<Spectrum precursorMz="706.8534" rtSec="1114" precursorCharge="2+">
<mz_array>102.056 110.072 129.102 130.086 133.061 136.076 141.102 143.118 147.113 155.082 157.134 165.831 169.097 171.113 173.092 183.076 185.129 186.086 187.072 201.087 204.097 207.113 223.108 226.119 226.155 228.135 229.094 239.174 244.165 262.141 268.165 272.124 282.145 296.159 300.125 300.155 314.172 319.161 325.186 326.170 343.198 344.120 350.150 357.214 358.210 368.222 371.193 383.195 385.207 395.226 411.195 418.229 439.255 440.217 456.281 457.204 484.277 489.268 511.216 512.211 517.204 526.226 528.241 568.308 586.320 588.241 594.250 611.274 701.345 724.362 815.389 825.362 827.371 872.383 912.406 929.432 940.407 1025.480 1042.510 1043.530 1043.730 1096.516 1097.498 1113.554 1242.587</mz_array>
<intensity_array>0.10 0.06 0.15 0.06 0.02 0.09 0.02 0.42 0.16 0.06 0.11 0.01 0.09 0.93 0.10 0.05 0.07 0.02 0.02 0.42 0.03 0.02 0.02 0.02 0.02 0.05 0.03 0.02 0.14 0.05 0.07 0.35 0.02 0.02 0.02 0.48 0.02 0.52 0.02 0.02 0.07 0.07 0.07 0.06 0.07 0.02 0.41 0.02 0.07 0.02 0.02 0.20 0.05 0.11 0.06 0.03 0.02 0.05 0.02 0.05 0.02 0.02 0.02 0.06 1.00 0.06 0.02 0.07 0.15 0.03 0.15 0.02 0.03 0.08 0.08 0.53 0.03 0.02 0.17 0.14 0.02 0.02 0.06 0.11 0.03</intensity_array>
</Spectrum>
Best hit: VAEAINNDPAVGDK (confidence 99%)
Modifications: none; Explained intensity: 83%; Bonds covered: 12 of 13; Residues the ladder does not order: V1-A2
Fragment ions: 102.056 [imm. E], 129.102 [y1-H2O], 130.086 [y1-NH3], 141.102 [int PA-CO], 143.118 [a2], 147.113 [y1], 157.134 [int AI-CO], 169.097 [int PA], 171.113 [b2], 173.092 [int AE-CO], 183.076 [int AE-H2O], 185.129 [int AI], 201.087 [int AE], 228.135 [int IN], 229.094 [int NN], 262.141 [y2], 268.165 [int PAV], 272.124 [int AEA], 282.145 [b3-H2O], 296.159 [int EAI-H2O], 300.155 [b3], 314.172 [int EAI], 319.161 [y3], 325.186 [int PAVG], 343.198 [a4], 344.120 [int NND], 371.193 [b4], 383.195 [int DPAV], 385.207 [int AEAI], 418.229 [y4], 440.217 [int PAVGD], 456.281 [a5], 457.204 [int INND], 484.277 [b5], 489.268 [y5], 568.308 [y6-H2O], 586.320 [y6], 701.345 [y7], 815.389 [y8], 912.406 [y9-NH3], 929.432 [y9], 1025.480 [y10-NH3], 1042.510 [y10], 1113.554 [y11], 1242.587 [y12]

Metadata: The sample derives from Salmonella enterica subsp. enterica serovar Cerro. Sample conditions: strain: Cerro 87; material: cell lysate pull-down; medium: LB; treatment: PT-modified DNA probe B12 pull-down. Digestion: trypsin. Measured on Q Exactive.